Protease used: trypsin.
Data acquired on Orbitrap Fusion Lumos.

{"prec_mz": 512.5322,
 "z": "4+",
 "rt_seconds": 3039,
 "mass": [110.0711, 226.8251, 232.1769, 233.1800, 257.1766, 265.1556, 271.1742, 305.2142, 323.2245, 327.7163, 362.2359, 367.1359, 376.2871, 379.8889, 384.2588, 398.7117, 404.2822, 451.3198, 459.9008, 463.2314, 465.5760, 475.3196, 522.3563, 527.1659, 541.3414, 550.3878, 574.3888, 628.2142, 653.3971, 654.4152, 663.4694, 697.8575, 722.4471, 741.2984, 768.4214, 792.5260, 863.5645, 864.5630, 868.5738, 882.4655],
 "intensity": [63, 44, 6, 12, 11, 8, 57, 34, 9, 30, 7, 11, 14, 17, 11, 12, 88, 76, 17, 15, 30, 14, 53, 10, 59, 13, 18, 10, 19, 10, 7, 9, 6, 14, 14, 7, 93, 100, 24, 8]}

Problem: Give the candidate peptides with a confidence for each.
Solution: (+304.21)-VHLITC(+57.02)HNDMAK(+304.21)
ID confidence: 99%

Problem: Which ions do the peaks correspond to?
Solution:
- immonium H, 110.0711
- b2++, 271.1742
- intact tag, 305.2142
- b3++, 327.7163
- int(HND), 367.1359
- a1, 376.2871
- b4++, 384.2588
- b1, 404.2822
- y1, 451.3198
- b9+++, 465.5760
- y2, 522.3563
- int(C(+57.02)HND), 527.1659
- b2, 541.3414
- y3, 653.3971
- b9++, 697.8575
- y4, 768.4214
- y5, 882.4655

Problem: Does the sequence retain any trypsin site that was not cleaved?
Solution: The peptide contains none.